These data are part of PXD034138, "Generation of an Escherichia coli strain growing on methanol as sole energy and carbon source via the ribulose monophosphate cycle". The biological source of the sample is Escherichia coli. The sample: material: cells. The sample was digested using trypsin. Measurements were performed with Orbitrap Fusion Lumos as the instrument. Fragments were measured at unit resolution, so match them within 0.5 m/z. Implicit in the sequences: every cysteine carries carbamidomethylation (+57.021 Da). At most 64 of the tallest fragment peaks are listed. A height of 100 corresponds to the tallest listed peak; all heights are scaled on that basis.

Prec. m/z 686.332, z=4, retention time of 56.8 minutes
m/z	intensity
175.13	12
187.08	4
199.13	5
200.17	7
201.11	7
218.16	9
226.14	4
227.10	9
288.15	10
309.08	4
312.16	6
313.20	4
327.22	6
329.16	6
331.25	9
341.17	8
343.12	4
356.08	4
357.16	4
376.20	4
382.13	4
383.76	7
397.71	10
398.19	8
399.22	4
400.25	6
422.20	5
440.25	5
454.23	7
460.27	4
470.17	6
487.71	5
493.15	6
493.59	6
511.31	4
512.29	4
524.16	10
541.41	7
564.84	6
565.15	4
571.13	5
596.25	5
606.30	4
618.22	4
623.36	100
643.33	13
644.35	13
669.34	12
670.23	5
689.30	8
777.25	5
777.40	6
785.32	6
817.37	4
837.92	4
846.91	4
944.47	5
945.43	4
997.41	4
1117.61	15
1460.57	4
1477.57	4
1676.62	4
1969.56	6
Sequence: [Carbamyl]-RKAEEHISSSHGDVDYAQASAELAK
Confidence in the match: 85%
Mods: carbamylation on the N-terminus
Formula: C114H180N36O43
Calculated monoisotopic mass: 2741.3005 Da
Explained intensity: 18%
Protein's organism: Escherichia coli
Precursor neutral mass: 2741.299 Da
Residues whose order the peaks leave open: R1-E5, S10-D13, V14-A17, S20-A21, A24-K25
Fragment assignments:
175.13	12	none
187.08	4	none
199.13	5	none
200.17	7	none
201.11	7	y2-NH3
218.16	9	y2
226.14	4	none
227.10	9	none
288.15	10	none
309.08	4	none
312.16	6	none
313.20	4	none
327.22	6	none
329.16	6	b5++
331.25	9	y3
341.17	8	none
343.12	4	none
356.08	4	none
357.16	4	none
376.20	4	none
382.13	4	none
383.76	7	none
397.71	10	b6++
398.19	8	none
399.22	4	none
400.25	6	none
422.20	5	none
440.25	5	none
454.23	7	b7++
460.27	4	y4
470.17	6	none
487.71	5	none
493.15	6	none
493.59	6	none
511.31	4	b4-NH3
512.29	4	none
524.16	10	none
541.41	7	b9++
564.84	6	none
565.15	4	none
571.13	5	none
596.25	5	none
606.30	4	none
618.22	4	y6
623.36	100	none
643.33	13	none
644.35	13	none
669.34	12	none
670.23	5	none
689.30	8	y7
777.25	5	none
777.40	6	b6-NH3
785.32	6	none
817.37	4	y8
837.92	4	none
846.91	4	none
944.47	5	none
945.43	4	none
997.41	4	none
1117.61	15	none
1460.57	4	none
1477.57	4	b13
1676.62	4	none
1969.56	6	none